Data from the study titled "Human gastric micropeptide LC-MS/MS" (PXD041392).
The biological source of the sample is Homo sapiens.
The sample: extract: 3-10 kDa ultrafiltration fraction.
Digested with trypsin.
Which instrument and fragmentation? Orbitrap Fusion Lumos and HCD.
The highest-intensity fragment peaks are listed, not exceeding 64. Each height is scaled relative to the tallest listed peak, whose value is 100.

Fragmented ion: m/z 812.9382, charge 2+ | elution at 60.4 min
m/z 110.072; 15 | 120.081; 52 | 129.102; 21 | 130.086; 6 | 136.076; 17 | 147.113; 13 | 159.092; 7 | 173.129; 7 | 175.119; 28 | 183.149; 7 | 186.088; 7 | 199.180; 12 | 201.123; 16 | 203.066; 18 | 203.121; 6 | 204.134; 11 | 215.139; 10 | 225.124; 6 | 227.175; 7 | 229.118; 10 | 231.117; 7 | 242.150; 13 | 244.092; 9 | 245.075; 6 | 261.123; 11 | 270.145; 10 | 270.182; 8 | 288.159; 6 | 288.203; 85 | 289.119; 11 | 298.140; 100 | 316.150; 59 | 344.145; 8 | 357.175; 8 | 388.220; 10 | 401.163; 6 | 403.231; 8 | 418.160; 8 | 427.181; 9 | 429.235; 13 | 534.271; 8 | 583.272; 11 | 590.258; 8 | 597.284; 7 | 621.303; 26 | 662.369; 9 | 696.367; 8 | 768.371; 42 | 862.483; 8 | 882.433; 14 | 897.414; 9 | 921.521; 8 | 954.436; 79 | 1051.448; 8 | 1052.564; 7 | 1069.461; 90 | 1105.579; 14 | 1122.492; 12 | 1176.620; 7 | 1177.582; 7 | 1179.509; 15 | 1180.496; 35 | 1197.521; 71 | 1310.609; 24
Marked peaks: no assignments
Hits: no peptide assigned
Measured neutral mass: 1623.862 Da